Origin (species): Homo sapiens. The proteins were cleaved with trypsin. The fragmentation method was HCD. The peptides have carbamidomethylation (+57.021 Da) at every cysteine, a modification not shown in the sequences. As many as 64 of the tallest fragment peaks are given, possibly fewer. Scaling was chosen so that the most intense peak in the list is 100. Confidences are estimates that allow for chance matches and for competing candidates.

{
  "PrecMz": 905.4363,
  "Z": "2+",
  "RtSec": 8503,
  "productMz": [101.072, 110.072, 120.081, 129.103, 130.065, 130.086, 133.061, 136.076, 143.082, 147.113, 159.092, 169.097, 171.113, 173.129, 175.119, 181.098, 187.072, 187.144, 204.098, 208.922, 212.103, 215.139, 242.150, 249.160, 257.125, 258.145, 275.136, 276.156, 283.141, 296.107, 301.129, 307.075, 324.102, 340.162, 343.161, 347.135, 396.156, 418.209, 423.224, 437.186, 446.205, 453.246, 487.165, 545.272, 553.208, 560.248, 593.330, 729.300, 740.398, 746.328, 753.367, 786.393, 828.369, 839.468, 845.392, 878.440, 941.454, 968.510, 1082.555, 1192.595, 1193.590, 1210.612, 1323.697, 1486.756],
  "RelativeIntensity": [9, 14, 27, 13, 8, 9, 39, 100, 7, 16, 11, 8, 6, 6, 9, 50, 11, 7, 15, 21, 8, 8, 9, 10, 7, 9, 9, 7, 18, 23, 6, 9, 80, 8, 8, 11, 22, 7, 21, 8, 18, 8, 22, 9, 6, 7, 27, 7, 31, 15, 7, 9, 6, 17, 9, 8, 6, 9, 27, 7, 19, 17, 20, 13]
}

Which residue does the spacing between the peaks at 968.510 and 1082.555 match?
Observed difference: 114.045. Matching residue: asparagine (N). Residue mass: 114.043.

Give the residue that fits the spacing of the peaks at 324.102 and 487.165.
Observed 163.063, residue mass 163.063, matched to tyrosine (Y).

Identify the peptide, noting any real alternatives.
- YCYLQNEVFGLFQ[Deamidated]K | high, 99%

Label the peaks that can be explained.
147.113: y1; 276.156: y2; 423.224: y3; 593.330: y5; 740.398: y6; 839.468: y7; 968.510: y8; 1082.555: y9; 1210.612: y10; 1323.697: y11; 1486.756: y12; 324.102: b2; 487.165: b3; 129.103: y1-H2O; 130.086: y1-NH3; 258.145: y2-H2O; 1192.595: y10-H2O; 1193.590: y10-NH3; 296.107: a2; 171.113: int(GL); 242.150: int(LQ); 343.161: int(NEV); 437.186: int(CYL); 101.072: immonium Q; 120.081: immonium F; 136.076: immonium Y

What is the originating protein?
Desmoplakin (DSP, P15924), residues 739 to 752.